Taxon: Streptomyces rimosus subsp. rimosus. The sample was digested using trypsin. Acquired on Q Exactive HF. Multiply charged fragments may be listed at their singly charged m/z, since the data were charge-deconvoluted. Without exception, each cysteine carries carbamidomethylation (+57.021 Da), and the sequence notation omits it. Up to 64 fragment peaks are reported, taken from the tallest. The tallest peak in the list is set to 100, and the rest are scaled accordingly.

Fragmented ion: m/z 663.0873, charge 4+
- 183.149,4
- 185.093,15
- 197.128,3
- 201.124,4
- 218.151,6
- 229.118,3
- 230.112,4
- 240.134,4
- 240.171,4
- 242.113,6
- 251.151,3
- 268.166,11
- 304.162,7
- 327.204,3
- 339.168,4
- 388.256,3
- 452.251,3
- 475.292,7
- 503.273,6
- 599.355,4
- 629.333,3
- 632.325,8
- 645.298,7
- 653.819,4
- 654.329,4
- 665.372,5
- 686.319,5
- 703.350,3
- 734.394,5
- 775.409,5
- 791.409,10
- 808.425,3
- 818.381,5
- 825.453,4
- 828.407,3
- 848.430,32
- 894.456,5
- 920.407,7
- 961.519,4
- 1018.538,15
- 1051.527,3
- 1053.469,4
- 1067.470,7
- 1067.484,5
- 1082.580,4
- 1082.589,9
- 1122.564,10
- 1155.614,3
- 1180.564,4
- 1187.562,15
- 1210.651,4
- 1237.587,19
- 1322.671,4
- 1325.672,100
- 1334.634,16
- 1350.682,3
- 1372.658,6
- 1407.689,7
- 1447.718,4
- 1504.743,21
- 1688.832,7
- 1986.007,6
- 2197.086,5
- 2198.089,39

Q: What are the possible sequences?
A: {"PSPGIPDAMDRPHFIGIGGAGMSGIAK": "98%"}

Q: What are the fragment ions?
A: 218.151 [y2], 388.256 [y4], 475.292 [y5], 734.394 [y8], 791.409 [y9], 848.430 [y10], 961.519 [y11], 1018.538 [y12], 1986.007 [y20], 2198.089 [y22], 185.093 [b2], 339.168 [b4], 452.251 [b5], 1688.832 [b16], 201.124 [y2-NH3], 242.113 [int(SPG)], 268.166 [int(PGI)]